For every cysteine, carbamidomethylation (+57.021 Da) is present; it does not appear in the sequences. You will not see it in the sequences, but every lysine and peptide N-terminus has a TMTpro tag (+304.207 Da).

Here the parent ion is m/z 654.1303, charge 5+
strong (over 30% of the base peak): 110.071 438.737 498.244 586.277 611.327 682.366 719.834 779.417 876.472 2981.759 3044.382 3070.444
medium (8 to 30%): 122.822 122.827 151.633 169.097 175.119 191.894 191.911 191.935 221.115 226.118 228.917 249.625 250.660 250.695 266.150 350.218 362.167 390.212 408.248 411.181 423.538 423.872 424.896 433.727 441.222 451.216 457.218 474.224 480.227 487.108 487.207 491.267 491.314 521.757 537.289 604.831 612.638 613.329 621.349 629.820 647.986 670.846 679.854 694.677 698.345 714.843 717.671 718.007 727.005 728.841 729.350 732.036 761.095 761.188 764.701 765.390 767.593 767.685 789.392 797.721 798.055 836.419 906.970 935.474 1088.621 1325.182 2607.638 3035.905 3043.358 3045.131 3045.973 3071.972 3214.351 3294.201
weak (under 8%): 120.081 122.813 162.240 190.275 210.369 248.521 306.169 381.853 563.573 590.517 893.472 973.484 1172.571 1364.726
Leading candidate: RRES[+79.9663]EEPTSPQSLCHLVPPALGHER, probability 99%
Modifications: phosphorylation on S4
Elemental formula: C129[13C]7H222N41[15N]2O46PS
Mass error: +5.0 ppm
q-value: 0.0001
Marked peaks: 110.07 (imm. H) | 175.12 (y1) | 221.12 (y3(2+)) | 249.63 (y4(2+)) | 266.15 (int(PPA)) | 306.17 (y5(2+)) | 350.22 (int(HLV)) | 390.21 (y7(2+)) | 408.25 (b4-98(2+)) | 411.18 (int(LCH)) | 423.54 (b7(3+)) | 423.87 (b7(3+) iso1) | 438.74 (y8(2+)) | 441.22 (y3) | 457.22 (b8(3+)) | 480.23 (y4-18) | 498.24 (y4) | 521.76 (b5(2+)) | 537.29 (b6-98(2+)) | 586.28 (b6(2+)) | 604.83 (y11-17(2+)) | 611.33 (y5) | 679.85 (b9-98(2+)) | 682.37 (y6) | 719.83 (b9-18(2+)) | 727.01 (b15(3+)) | 728.84 (b9(2+)) | 764.70 (b16(3+)) | 779.42 (y7) | 797.72 (b17(3+)) | 798.06 (b17(3+) iso1) | 876.47 (y8) | 1088.62 (y10) | 1364.73 (b22-98(2+))

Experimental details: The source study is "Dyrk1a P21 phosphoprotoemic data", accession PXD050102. Sample organism: Mus musculus. Experimental condition: material: whole brain; time: postnatal day 21; extract: phosphopeptide immunoaffinity enrichment. Digestion of the proteins employed trypsin. For these measurements the instrument was Orbitrap Fusion and fragmentation was done by HCD.